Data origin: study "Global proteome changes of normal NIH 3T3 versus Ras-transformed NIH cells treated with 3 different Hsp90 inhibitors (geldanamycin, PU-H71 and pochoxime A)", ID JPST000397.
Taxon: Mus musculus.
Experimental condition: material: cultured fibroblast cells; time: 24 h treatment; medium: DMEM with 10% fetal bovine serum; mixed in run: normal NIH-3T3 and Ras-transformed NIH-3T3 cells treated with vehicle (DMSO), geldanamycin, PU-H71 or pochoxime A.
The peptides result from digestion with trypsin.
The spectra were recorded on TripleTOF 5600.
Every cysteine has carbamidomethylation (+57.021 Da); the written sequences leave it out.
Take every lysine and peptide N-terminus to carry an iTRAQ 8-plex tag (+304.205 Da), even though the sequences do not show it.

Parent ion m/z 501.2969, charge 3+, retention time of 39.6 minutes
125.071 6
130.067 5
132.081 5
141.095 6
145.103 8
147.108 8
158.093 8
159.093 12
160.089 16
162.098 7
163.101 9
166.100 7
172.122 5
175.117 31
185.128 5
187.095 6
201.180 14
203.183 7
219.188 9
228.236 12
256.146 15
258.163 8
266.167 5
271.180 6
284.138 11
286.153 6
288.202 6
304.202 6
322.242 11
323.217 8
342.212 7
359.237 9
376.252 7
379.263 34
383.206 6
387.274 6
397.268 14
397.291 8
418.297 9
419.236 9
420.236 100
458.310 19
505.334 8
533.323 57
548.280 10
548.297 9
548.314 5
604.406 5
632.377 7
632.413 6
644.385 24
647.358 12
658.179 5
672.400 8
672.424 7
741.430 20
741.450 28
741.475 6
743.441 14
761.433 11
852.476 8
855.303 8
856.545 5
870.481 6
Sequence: DLVEPWVAIR
Posterior probability: 90%
Also possible: none found
Molecular formula: C63[13C]7H112N17[15N]O18; Theoretical neutral mass: 1500.8607 Da; Source protein: Ephrin type-B receptor 4 (Ephb4, P54761); Residues: 385-394; Neutral mass: 1500.869 Da; Residues the ladder does not order: none
Assignments: 175.117 -> y1; 288.202 -> y2; 359.237 -> y3; 458.310 -> y4; 644.385 -> y5; 741.450 -> y6; 870.481 -> y7; 420.236 -> b1; 533.323 -> b2; 761.433 -> b4; 158.093 -> y1-NH3; 271.180 -> y2-NH3; 342.212 -> y3-NH3; 852.476 -> y7-H2O; 505.334 -> a2; 604.406 -> a3; 185.128 -> int AI; 256.146 -> int PW-CO; 284.138 -> int PW; 286.153 -> int WV; 383.206 -> int PWV; 159.093 -> immonium W